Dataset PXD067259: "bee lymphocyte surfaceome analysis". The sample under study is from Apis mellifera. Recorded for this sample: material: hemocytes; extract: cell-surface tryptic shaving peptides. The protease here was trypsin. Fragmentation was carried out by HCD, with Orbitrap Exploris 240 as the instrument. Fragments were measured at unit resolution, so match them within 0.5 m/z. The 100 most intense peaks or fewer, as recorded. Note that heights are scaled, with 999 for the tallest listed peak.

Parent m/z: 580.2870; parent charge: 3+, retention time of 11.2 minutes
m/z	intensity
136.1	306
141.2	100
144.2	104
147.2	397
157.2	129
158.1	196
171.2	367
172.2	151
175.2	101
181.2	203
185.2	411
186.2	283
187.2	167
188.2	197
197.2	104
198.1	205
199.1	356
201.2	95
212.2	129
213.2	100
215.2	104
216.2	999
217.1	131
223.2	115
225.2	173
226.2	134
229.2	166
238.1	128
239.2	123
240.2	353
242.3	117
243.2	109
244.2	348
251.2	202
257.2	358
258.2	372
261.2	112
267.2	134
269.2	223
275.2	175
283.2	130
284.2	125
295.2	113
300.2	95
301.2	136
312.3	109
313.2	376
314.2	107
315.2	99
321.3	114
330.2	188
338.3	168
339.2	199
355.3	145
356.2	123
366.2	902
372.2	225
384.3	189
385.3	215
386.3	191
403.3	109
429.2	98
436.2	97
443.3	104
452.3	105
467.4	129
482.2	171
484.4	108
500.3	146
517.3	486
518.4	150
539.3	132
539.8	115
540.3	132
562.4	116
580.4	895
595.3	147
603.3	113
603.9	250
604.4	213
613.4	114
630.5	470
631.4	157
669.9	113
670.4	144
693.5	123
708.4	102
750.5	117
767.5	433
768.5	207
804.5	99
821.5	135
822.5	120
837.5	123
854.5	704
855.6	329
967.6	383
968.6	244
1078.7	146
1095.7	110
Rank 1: TNNADQQLSHLNQQK [99%]
Modified residues: none
Formula: C70H115N25O27
Matched intensity: 44%
Cleavages seen: 12 of 14
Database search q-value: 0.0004
Observed mass: 1737.839 Da
Peak identities: y1+ 147.2, a2+ 188.2, b2-H2O+ 198.1, b2-NH3+ 199.1, b2+ 216.2, y2-H2O+ 257.2, y2+ 275.2, b3-H2O+ 312.3, b3-NH3+ 313.2, b3+ 330.2, y9+++ 366.2, b4-NH3+ or y6++ 384.3, y3-H2O+ 385.3, y3+ 403.3, b8++ 443.3, y8++ 484.4, y4-NH3+ 500.3, y4+ 517.3, y4+ iso1 518.4, y5-NH3+ 613.4, y5+ 630.5, y5+ iso1 631.4, y11++ 669.9, y6-NH3+ 750.5, y6+ 767.5, y6+ iso1 768.5, y7+ 854.5, y7+ iso1 855.6, y8+ 967.6, y8+ iso1 968.6, y9+ 1095.7